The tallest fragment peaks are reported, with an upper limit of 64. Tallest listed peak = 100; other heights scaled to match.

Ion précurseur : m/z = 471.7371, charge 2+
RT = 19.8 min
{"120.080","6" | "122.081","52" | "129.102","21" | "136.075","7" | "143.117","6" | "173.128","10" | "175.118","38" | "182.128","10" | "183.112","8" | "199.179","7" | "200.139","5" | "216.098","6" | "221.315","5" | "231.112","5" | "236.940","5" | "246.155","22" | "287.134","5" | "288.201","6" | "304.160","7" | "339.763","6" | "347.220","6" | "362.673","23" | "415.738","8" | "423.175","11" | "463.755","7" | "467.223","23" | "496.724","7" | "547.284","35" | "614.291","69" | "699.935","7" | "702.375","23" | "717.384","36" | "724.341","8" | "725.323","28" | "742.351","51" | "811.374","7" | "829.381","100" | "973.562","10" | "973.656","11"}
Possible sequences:
* LSQFYER | 99%
Molecular formula: C43H63N11O13
Monoisotopic mass: 941.4607 Da
Protein match: H(+)-transporting two-sector ATPase (SS50377_11106, V6LVP9)
Protein positions: 418-424
Measured neutral mass: 941.460 Da
Peak annotations: 829.38 y6, 614.29 y4, 742.35 y5, 175.12 y1, 725.32 y5-NH3, 362.67 y5-H2O++, 467.22 y3, 173.13 a2, 724.34 y5-H2O, 183.11 b2-H2O, 811.37 y6-H2O, 304.16 y2, 136.08 immonium Y, 216.10 int(SQ), 120.08 immonium F, 287.13 y2-NH3

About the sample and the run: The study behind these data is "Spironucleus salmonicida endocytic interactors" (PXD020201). Material from Spironucleus salmonicida was analysed. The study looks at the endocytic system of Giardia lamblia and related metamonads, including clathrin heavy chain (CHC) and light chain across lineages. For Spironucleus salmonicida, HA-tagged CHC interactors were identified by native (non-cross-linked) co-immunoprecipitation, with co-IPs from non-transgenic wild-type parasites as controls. Native anti-HA co-immunoprecipitation from wild-type and HA-CHC transgenic S. salmonicida trophozoites without cross-linking; SDS-PAGE, Instant blue staining, in-gel trypsin digestion; label-free LC-MS/MS on Orbitrap Fusion Lumos; Scaffold spectral-count filtering. The sample: extract: native anti-HA co-immunoprecipitation eluate. Digest: trypsin. For these measurements the instrument was Orbitrap Fusion Lumos.